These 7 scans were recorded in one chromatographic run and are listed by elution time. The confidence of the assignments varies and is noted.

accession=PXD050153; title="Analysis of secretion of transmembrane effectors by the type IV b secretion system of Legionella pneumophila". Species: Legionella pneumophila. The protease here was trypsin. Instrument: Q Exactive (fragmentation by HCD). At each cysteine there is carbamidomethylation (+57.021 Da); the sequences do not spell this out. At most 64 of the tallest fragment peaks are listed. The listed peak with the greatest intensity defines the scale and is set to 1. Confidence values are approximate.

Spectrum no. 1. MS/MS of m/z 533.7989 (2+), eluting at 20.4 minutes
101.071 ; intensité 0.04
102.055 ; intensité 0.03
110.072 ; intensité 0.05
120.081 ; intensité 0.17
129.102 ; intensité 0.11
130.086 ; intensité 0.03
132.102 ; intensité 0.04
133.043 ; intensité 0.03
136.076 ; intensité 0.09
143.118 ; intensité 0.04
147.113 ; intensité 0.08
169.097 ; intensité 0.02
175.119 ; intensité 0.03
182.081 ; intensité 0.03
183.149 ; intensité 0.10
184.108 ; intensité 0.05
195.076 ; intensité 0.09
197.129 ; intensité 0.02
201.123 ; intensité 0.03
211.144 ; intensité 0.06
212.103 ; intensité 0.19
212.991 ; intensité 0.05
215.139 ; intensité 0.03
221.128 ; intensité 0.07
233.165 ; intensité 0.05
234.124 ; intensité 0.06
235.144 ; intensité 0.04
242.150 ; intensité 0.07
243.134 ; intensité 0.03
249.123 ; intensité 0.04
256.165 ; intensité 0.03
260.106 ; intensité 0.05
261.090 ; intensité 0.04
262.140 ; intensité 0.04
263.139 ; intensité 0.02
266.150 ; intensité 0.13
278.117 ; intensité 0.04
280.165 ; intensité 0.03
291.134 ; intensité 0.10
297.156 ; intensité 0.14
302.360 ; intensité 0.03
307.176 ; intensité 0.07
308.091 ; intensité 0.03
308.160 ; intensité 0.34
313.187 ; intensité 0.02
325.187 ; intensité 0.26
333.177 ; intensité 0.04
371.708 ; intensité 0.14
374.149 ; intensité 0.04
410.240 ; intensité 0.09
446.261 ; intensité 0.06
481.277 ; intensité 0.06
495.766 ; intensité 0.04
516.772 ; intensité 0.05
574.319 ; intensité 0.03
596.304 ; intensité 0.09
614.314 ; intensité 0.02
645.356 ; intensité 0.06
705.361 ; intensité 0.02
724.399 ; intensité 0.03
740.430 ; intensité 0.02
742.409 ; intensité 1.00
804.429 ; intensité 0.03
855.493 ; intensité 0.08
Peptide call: NPLPAQLADK
Chance of being right: 0.99
Modifications: none
Formula: C47H79N13O15
Monoisotopic mass: 1065.5819 Da
Cleavages seen: 8 of 9
Neutral mass: 1065.583 Da
Stretches of unproven order: N1-P2
Matched peaks: y1 at 147.113, y2 at 262.140, y3 at 333.177, y4 at 446.261, y5 at 574.319, y6 at 645.356, y7 at 742.409, y7^2 at 371.708, y8 at 855.493, b2 at 212.103, b3 at 325.187, y1-H2O at 129.102, y1-NH3 at 130.086, y7-H2O at 724.399, b2-NH3 at 195.076, b3-H2O at 307.176, b3-NH3 at 308.160, a2 at 184.108, internal PA at 169.097, internal PL-CO at 183.149, internal PL at 211.144, internal QL at 242.150, internal PAQ at 297.156, internal AQL at 313.187, internal LPAQ at 410.240, internal PAQLA at 481.277, internal PAQLAD at 596.304, imm. Q at 101.071

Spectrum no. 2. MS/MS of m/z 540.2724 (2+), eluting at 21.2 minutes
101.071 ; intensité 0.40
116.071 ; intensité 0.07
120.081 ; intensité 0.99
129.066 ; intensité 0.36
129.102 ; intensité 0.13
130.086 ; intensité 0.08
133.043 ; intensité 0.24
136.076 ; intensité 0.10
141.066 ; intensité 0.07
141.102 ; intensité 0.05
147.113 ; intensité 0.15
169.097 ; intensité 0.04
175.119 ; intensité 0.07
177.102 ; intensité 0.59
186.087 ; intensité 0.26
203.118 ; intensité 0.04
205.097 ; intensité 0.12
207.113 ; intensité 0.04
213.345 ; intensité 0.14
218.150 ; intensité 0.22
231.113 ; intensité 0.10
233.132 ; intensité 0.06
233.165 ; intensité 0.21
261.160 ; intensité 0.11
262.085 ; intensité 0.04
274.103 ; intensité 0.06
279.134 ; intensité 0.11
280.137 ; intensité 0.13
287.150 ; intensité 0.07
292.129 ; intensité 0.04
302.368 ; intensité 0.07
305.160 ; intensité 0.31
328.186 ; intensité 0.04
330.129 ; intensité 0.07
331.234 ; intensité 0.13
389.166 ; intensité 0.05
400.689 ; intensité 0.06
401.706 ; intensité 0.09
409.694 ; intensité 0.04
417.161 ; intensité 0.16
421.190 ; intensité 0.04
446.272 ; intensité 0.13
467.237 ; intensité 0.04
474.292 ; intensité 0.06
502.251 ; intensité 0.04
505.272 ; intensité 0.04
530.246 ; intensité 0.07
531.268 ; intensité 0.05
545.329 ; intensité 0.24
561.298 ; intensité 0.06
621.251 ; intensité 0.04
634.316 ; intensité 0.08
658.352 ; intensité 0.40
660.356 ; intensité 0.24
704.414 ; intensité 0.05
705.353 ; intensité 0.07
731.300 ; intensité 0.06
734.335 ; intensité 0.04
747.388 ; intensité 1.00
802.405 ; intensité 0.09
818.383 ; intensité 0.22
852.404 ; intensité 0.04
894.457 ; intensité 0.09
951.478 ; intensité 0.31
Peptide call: GAGFSDAE(+14.02)IAK
Chance of being right: 0.90
Modifications: methylation on E8
Formula: C47H74N12O17
Monoisotopic mass: 1078.5295 Da
Cleavages seen: 9 of 10
Neutral mass: 1078.530 Da
Stretches of unproven order: G1-A2
Matched peaks: y1 at 147.113, y2 at 218.150, y3 at 331.234, y4 at 474.292, y5 at 545.329, y6 at 660.356, y7 at 747.388, y8 at 894.457, y9 at 951.478, b2 at 129.066, b3 at 186.087, y1-H2O at 129.102, y1-NH3 at 130.086, y9-H2O^2 at 467.237, b8-H2O at 731.300, a2 at 101.071, parent-H2O^2 at 531.268, internal GF-CO at 177.102, internal GF at 205.097, internal SDA at 274.103, internal GFS at 292.129, internal AE(+14.02)I at 328.186, internal DAE(+14.02) at 330.129, internal SDAE(+14.02) at 417.161, imm. F at 120.081

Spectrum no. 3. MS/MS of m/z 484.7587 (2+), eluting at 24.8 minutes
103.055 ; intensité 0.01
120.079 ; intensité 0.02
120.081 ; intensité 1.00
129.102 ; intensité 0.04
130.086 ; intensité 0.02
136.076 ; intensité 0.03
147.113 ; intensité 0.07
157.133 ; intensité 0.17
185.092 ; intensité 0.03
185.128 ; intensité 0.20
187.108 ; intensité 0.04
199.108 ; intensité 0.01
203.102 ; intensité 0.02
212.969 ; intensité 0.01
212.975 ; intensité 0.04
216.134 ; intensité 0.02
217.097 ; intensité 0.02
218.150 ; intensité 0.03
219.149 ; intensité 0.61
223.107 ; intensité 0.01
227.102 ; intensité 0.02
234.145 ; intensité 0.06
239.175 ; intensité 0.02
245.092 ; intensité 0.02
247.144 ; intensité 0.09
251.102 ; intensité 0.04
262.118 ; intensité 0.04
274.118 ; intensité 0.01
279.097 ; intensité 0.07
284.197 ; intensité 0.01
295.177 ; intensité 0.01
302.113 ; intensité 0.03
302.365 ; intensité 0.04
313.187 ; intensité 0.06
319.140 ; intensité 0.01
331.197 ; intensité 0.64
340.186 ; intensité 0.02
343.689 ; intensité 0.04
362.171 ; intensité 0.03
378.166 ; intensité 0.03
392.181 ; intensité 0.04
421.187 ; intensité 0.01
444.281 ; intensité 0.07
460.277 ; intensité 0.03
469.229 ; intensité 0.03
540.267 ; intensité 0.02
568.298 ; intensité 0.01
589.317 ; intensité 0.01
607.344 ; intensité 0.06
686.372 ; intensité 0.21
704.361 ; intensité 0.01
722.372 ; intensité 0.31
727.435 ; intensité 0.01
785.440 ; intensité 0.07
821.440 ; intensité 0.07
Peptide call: FVDYLPSK
Chance of being right: 0.99
Modifications: none
Formula: C47H69N9O13
Monoisotopic mass: 967.5015 Da
Cleavages seen: 7 of 7
Neutral mass: 967.503 Da
Stretches of unproven order: none
Matched peaks: y1 at 147.113, y2 at 234.145, y3 at 331.197, y4 at 444.281, y5 at 607.344, y6 at 722.372, y7 at 821.440, b2 at 247.144, b3 at 362.171, y1-H2O at 129.102, y1-NH3 at 130.086, y2-H2O at 216.134, y3-H2O at 313.187, y6-H2O at 704.361, a2 at 219.149, internal PS at 185.092, internal DY-CO at 251.102, internal DY at 279.097, internal VDY at 378.166, internal DYL at 392.181, imm. F at 120.081, imm. Y at 136.076

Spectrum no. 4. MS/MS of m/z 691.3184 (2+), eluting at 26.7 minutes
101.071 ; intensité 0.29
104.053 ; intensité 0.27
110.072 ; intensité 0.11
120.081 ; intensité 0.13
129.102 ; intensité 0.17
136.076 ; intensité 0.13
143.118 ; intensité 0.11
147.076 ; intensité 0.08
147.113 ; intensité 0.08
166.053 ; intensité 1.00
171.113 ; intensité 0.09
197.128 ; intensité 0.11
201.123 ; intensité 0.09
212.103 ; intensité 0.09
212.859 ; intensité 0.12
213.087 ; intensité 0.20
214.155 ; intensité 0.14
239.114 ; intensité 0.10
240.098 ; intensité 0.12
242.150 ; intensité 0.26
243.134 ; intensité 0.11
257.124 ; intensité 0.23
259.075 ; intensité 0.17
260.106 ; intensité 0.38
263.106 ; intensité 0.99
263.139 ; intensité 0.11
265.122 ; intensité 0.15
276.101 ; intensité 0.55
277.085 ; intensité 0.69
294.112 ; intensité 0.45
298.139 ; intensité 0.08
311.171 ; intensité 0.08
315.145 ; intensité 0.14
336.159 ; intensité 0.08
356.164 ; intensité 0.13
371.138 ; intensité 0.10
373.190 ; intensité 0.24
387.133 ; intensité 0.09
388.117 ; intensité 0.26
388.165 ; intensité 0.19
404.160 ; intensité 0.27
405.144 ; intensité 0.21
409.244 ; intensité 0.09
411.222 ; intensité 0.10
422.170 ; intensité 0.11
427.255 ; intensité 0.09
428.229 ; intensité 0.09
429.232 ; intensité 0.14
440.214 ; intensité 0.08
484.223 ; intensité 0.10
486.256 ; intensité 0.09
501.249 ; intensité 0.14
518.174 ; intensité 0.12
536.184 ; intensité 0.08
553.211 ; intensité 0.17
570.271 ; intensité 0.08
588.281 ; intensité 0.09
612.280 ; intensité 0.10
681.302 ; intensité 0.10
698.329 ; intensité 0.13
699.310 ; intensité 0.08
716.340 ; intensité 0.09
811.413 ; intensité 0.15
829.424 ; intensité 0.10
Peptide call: QLMQQSIMQQM(+15.99)
Chance of being right: 0.99
Modifications: oxidation on M11
Formula: C55H96N16O19S3
Monoisotopic mass: 1380.6200 Da
Cleavages seen: 8 of 10
Neutral mass: 1380.622 Da
Stretches of unproven order: Q1-L2, Q5-S6
Matched peaks: y1 at 166.053, y2 at 294.112, y3 at 422.170, y4 at 553.211, b2 at 242.150, b3 at 373.190, b4 at 501.249, b6 at 716.340, b7 at 829.424, y2-H2O at 276.101, y2-NH3 at 277.085, y3-H2O at 404.160, y3-NH3 at 405.144, y4-NH3 at 536.184, b3-NH3 at 356.164, b4-NH3 at 484.223, b5-NH3 at 612.280, b6-H2O at 698.329, b6-NH3 at 699.310, b7-H2O at 811.413, a1 at 101.071, a2 at 214.155, internal SI at 201.123, internal QQ at 257.124, internal MQ at 260.106, internal MQQ at 388.165, imm. M at 104.053

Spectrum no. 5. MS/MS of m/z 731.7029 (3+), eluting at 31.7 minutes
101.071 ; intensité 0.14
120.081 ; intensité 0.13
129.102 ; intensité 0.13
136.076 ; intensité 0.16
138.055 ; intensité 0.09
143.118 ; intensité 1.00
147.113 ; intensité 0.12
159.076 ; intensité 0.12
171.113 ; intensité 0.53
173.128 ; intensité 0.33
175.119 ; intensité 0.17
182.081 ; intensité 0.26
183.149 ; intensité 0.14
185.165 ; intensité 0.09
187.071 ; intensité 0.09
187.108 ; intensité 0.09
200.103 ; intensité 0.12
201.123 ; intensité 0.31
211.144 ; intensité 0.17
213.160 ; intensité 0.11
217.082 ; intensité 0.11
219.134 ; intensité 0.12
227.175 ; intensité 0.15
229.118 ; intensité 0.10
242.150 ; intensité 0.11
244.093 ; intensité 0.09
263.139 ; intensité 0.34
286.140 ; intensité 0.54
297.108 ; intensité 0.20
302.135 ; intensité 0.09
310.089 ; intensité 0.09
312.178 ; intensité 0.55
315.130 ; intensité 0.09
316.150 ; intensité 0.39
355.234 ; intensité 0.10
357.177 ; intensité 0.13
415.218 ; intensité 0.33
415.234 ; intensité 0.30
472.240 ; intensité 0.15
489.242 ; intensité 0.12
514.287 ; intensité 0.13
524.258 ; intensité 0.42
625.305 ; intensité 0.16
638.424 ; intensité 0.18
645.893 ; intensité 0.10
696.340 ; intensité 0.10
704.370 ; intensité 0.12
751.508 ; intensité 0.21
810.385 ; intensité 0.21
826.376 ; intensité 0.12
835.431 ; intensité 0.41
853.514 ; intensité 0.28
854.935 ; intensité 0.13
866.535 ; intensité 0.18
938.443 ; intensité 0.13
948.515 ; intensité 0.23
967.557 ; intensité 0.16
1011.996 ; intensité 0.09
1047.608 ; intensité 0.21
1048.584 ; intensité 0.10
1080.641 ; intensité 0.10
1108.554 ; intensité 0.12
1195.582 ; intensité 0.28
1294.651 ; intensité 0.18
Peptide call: GLDAQDSVIVSGLQNATPN(+0.98)HR
Chance of being right: 0.98
Modifications: deamidation on N19
Formula: C91H149N29O34
Monoisotopic mass: 2192.0822 Da
Cleavages seen: 15 of 20
Protein match: Efflux RND transporter periplasmic adaptor subunit (lmxE, Q8RNR1)
Neutral mass: 2192.087 Da
Stretches of unproven order: G1-L2, D6-V8, G12-L13, P18-N19
Matched peaks: y1 at 175.119, y2 at 312.178, y4 at 524.258, y5 at 625.305, y6 at 696.340, y7 at 810.385, y8 at 938.443, y10 at 1108.554, y11 at 1195.582, y12 at 1294.651, y13^2 at 704.370, y16^2 at 854.935, y19^2 at 1011.996, b2 at 171.113, b3 at 286.140, b4 at 357.177, a2 at 143.118, internal DSV at 302.135, internal DAQ at 315.130, internal DSVI at 415.218, imm. Q at 101.071

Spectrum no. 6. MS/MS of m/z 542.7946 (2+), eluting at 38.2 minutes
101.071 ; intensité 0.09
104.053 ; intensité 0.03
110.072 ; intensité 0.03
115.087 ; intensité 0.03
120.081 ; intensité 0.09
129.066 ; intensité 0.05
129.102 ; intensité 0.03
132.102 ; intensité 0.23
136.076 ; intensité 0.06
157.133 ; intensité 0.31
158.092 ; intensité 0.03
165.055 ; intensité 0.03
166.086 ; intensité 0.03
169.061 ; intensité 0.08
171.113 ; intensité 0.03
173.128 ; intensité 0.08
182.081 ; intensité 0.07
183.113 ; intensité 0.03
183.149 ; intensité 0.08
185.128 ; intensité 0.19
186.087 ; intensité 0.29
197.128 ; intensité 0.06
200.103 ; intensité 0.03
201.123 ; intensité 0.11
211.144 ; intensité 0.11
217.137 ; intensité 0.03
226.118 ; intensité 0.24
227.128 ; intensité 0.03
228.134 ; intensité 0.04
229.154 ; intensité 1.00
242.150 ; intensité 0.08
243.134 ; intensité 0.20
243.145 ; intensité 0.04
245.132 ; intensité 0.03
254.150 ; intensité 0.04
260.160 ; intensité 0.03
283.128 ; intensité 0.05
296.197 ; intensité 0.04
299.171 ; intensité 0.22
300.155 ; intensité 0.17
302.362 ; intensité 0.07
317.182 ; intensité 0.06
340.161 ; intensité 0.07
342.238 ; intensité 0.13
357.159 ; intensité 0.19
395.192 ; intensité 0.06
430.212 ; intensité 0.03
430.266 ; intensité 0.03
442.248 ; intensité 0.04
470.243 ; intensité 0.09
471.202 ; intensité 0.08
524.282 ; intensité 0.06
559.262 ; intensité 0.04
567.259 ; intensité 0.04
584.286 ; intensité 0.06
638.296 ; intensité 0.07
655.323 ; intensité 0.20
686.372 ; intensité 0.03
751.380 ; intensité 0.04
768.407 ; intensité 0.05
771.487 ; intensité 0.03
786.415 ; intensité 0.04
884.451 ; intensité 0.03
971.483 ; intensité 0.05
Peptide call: AINPQMIGQL
Chance of being right: 0.99
Modifications: none
Formula: C47H81N13O14S
Monoisotopic mass: 1083.5747 Da
Cleavages seen: 7 of 9
Neutral mass: 1083.575 Da
Stretches of unproven order: A1-I2, P4-Q5
Matched peaks: y1 at 132.102, y2 at 260.160, y3 at 317.182, y4 at 430.266, y7 at 786.415, b2 at 185.128, b3 at 299.171, b5 at 524.282, b6 at 655.323, b7 at 768.407, y2-H2O at 242.150, y2-NH3 at 243.134, y3-NH3 at 300.155, b6-NH3 at 638.296, b7-NH3 at 751.380, a2 at 157.133, internal NPQ at 340.161, internal PQM at 357.159, internal QMIG at 430.212, internal PQMI at 470.243, internal NPQM at 471.202, imm. Q at 101.071, imm. M at 104.053

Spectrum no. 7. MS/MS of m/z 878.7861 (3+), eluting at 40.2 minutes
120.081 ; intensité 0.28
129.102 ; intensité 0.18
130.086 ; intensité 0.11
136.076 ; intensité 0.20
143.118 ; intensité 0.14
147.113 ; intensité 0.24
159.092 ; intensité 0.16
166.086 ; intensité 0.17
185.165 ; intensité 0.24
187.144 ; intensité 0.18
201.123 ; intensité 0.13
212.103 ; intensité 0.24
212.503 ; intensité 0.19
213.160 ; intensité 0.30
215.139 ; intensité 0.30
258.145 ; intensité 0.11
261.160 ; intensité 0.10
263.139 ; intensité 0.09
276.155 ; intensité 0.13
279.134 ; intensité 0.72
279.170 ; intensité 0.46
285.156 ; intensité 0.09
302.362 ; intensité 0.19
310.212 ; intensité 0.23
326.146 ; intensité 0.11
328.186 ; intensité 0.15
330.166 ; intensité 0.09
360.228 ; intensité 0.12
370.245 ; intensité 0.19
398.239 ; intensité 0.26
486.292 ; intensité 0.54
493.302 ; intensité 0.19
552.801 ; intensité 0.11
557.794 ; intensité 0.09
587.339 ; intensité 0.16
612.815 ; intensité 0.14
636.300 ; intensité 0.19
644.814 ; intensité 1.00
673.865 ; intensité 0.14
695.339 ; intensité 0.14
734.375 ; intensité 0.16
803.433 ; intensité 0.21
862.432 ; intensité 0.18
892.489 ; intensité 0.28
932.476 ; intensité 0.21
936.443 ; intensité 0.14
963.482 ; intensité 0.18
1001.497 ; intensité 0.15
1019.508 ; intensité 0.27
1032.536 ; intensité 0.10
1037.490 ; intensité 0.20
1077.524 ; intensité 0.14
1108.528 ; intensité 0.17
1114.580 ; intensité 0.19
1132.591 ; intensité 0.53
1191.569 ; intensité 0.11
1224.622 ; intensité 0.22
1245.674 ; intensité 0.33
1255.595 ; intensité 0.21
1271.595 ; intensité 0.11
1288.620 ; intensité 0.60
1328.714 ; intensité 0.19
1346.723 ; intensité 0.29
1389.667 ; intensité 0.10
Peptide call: LTDLSKME(+14.02)SLLTPNNTQM(+15.99)TPLEK
Chance of being right: 0.60
Could also be: LTDLSK(+14.02)MESLLTPNNTQM(+15.99)TPLEK (prob. 0.25)
Localization is not certain.
Neutral mass: 2633.336 Da
Matched peaks (top candidate): y1 at 147.113, y2 at 276.155, y4 at 486.292, y5 at 587.339, y6 at 734.375, y7 at 862.432, y8 at 963.482, y9 at 1077.524, y10 at 1191.569, y11 at 1288.620, y11^2 at 644.814, y12 at 1389.667, y12^2 at 695.339, b2 at 215.139, b3 at 330.166, b8 at 932.476, b9 at 1019.508, b10 at 1132.591, b11 at 1245.674, b12 at 1346.723, b12^2 at 673.865, y1-H2O at 129.102, y1-NH3 at 130.086, y2-H2O at 258.145, y11-CH4SO at 1224.622, y11-NH3 at 1271.595, y11-CH4SO^2 at 612.815, y11-NH3^2 at 636.300, b9-H2O at 1001.497, b10-H2O at 1114.580, b10-H2O^2 at 557.794, b12-H2O at 1328.714, a2 at 187.144, internal LS at 201.123, internal PN at 212.103, internal PNN at 326.146